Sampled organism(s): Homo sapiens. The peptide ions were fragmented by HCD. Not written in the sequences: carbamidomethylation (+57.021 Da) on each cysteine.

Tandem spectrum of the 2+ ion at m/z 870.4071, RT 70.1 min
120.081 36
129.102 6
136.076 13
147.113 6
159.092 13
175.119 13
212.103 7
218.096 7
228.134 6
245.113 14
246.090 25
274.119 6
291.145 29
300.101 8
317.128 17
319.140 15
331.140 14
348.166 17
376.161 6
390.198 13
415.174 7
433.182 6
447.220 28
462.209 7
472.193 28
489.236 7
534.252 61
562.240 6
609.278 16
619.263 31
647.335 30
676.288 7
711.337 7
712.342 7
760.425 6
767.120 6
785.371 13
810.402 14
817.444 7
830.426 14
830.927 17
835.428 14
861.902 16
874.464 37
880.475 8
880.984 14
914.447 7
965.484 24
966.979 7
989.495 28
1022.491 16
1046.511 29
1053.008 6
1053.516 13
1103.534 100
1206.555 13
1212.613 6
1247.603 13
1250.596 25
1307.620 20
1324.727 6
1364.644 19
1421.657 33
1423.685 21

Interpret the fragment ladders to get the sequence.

Since the precursor at m/z 870.4071 has charge 2+, its neutral mass is 1738.800 Da.

y ions in order from the C-terminus, measured from water plus a proton (19.018):
y1 147.113: +128.095 = K
y3 390.198: +243.085 = tentatively D + Q, or E + N, or G + W, order unknown
y4 447.220: +57.022 = G
y5 534.252: +87.032 = S
y6 647.335: +113.083 = L/I
y7 760.425: +113.090 = L/I
y8 817.444: +57.019 = G
y9 874.464: +57.020 = G
y10 989.495: +115.031 = D
y11 1046.511: +57.016 = G
y12 1103.534: +57.023 = G
y13 1250.596: +147.062 = F
y14 1307.620: +57.024 = G
y15 1364.644: +57.024 = G
y16 1421.657: +57.013 = G
MH+ - last y ion: 318.15 = a gap that this step does not resolve

The b series goes from the N-terminus, and its starting value is a proton (1.007):
b ion 319.140: +318.133 = a gap that this step does not resolve
b ion 376.161: +57.021 = G
b ion 433.182: +57.021 = G
b ion 1206.555: +773.373 = a gap that this step does not resolve

What the steps support is (318.133 Da)GGGFGGDGGLLSG(243.085 Da)K; they leave the rest open. Any L could be I.

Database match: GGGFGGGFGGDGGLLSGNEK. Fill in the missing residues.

318.133 Da is GGGF, whose residues add up to 318.133.
243.085 Da is NE, whose residues add up to 243.086.
Whole peptide: calculated 1738.791 Da, measured 1738.800.

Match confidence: 99%
Ions assigned: 120.081 (imm. F), 129.102 (y1-H2O), 147.113 (y1), 228.134 (int. GGL), 291.145 (a4), 319.140 (b4), 348.166 (a5), 376.161 (b5), 390.198 (y3), 415.174 (b6-H2O), 433.182 (b6), 447.220 (y4), 472.193 (b7-H2O), 534.252 (y5), 619.263 (b8-H2O), 647.335 (y6), 676.288 (b9-H2O), 711.337 (y16²⁺), 760.425 (y7), 817.444 (y8), 874.464 (y9), 989.495 (y10), 1046.511 (y11), 1103.534 (y12), 1206.555 (b15), 1250.596 (y13), 1307.620 (y14), 1364.644 (y15), 1421.657 (y16)